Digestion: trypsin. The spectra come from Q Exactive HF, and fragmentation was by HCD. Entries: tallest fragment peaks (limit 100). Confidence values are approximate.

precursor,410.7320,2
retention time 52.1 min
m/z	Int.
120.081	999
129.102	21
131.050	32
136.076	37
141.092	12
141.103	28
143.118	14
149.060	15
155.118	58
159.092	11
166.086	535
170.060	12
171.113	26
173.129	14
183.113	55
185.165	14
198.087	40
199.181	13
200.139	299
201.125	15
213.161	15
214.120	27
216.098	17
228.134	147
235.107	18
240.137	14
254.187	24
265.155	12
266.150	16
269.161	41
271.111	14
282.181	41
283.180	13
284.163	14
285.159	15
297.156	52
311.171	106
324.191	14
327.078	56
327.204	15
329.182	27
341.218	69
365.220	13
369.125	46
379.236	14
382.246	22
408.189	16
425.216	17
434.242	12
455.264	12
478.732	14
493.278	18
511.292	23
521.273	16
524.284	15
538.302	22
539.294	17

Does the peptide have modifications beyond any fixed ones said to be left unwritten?
No, there is none to report.

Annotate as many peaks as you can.
y1 +F (166.09) | y2 +V (265.16) | b2 +NI (228.13) | b3 +L (341.22) | b5 +GG (455.26) | b3-NH3 (324.19) | b6-H2O (538.30) | a2 (200.14) | int. LG-CO (143.12) | int. LG (171.11) | int. TV-CO (173.13) | int. TV-H2O (183.11) | int. GGT-H2O (198.09) | int. TV (201.13) | int. GGT (216.10) | int. LGGT (329.18) | imm. F (120.08)

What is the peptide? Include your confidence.
- NILGGTVF (highly likely, 95%)

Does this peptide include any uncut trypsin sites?
No site was missed.

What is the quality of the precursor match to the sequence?
The deviation from the calculated m/z of 410.7318 is +0.5 ppm.